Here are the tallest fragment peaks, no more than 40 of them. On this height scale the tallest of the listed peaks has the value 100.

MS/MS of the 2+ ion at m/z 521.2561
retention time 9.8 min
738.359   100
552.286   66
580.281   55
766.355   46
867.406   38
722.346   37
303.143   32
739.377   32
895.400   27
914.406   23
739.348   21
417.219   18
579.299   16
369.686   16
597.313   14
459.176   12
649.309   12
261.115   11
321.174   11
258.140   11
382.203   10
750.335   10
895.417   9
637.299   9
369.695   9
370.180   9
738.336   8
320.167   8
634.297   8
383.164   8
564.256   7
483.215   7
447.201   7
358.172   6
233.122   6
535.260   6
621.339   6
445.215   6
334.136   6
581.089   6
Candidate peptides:
#1 YRPYWEK	very high
Error: -9.9 ppm
Share of listed intensity explained: 59%
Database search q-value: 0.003
Observed mass: 1040.498 Da
Residues whose order the peaks leave open: Y1-R2
Fragment matches: y2-H2O at 258.140, b2-NH3 at 303.143, b2 at 320.167, b3 at 417.219, PYW internal at 447.201, a4 at 552.286, b4 at 580.281, y5 at 722.346, a5 at 738.359, b5 at 766.355, a6 at 867.406, b6 at 895.400

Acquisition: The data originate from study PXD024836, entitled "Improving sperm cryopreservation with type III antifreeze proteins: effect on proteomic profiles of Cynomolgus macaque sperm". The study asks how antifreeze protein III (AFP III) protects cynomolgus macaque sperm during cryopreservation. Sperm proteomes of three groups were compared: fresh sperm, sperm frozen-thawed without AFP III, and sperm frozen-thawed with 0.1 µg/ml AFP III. Digestion enzyme: trypsin. MS/MS acquired on timsTOF Pro.